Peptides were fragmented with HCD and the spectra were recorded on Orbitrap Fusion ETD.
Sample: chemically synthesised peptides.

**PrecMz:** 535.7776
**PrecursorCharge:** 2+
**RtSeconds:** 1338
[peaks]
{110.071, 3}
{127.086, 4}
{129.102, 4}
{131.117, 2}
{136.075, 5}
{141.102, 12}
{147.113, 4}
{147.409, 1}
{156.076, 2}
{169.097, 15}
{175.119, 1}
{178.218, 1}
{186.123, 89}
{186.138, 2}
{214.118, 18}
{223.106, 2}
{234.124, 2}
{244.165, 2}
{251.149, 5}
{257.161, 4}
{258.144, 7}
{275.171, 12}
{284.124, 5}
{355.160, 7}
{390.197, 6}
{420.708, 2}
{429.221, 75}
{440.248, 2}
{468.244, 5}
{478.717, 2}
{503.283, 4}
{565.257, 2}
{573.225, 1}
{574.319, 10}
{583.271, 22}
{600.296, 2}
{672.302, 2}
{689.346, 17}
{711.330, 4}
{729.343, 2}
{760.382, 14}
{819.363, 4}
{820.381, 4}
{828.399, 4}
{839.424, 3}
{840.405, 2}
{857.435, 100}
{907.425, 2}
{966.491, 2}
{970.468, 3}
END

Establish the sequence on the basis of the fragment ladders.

Neutral precursor mass: 1069.541 Da, from m/z 535.7776 at charge 2+.

Reading from the C-terminal end, the y series starts at water plus a proton (19.018):
y1 147.113: +128.095 = K
y2 275.171: +128.058 = Q
y3 390.197: +115.026 = D
y4 503.283: +113.086 = L/I
y5 574.319: +71.036 = A
y6 689.346: +115.027 = D
y7 760.382: +71.036 = A
y8 857.435: +97.053 = P
From the end of the y ladder to the whole peptide (MH+): 213.11 = perhaps G + R, or N + V (order unknown)

Partial sequence: [213.11]PADALDQK. Leu and Ile weigh the same, so both are written L.

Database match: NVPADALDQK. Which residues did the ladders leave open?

NV weighs 213.111, for the gap of 213.11.
Calculated mass 1069.540 Da; observed 1069.541 Da.

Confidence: very high, 99%
Peak assignments:
147.113 y1
275.171 y2
390.197 y3
503.283 y4
574.319 y5
689.346 y6
760.382 y7
857.435 y8
429.221 y8^2+
214.118 b2
129.102 y1-H2O
257.161 y2-H2O
258.144 y2-NH3
839.424 y8-H2O
840.405 y8-NH3
420.708 y8-NH3^2+
186.123 a2
141.102 int. PA-CO
169.097 int. PA
284.124 int. PAD
355.160 int. PADA
468.244 int. PADAL
583.271 int. PADALD